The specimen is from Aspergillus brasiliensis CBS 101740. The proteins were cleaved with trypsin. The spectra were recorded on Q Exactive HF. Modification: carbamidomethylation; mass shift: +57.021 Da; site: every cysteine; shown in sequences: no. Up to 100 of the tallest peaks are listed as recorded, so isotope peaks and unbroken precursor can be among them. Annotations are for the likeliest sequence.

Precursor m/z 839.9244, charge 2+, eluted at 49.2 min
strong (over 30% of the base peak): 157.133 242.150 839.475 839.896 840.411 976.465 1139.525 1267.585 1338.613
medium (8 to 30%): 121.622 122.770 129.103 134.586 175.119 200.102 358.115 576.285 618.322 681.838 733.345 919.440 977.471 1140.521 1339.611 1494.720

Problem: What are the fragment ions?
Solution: 175.119 y1; 618.322 y5; 733.345 y6; 919.440 y8; 976.465 y9; 1139.525 y10; 1267.585 y11; 1338.613 y12; 1494.720 y14; 242.150 b3; 157.133 a2; 200.102 int(AQ); 977.471 y9 iso1; 1140.521 y10 iso1; 1339.611 y12 iso1

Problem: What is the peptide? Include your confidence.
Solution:
  AIGVAQYGSVDNLESR [99%]

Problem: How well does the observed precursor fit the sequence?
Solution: The calculated m/z equals 839.9234; accordingly, the error equals +1.2 ppm.

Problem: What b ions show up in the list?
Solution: b3.